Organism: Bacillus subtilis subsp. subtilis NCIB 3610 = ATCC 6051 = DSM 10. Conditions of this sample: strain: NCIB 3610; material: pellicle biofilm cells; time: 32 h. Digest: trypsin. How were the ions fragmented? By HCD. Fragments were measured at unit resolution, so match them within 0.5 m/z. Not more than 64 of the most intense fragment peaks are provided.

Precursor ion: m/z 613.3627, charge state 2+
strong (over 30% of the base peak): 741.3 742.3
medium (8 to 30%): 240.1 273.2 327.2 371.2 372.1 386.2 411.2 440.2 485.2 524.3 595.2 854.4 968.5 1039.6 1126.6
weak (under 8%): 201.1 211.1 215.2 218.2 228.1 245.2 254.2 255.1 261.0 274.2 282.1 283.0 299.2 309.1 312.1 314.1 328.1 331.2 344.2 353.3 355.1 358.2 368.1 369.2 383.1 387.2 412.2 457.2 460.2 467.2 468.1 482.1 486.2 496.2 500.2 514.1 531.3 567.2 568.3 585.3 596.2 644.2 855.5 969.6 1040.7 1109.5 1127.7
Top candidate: VSANLPLAELAK (confidence 0.99)
Chemical formula: C55H96N14O17; Monoisotopic mass: 1224.7078 Da; Precursor mass error: +2.5 ppm; Explained intensity: 59%; Cleavages seen: 10 of 11; Source protein: Uncharacterized oxidoreductase YfjR (yfjR, O34969); Position in protein: 251-262; Organism: Bacillus subtilis; Measured neutral mass: 1224.711 Da; Residues whose order the peaks leave open: A11-K12
Peak assignments:
  201.1 y2-NH3
  218.2 y2
  240.1 b3-H2O
  331.2 y3
  344.2 a4
  355.1 b4-NH3
  371.2 y7²⁺
  372.1 b4
  457.2 a5
  460.2 y4
  467.2 b5-H2O
  468.1 b5-NH3
  485.2 b5
  486.2 b5 isotope
  531.3 y5
  644.2 y6
  741.3 y7
  742.3 y7 isotope
  854.4 y8
  855.5 y8 isotope
  968.5 y9
  969.6 y9 isotope
  1039.6 y10
  1040.7 y10 isotope
  1109.5 y11-NH3
  1126.6 y11
  1127.7 y11 isotope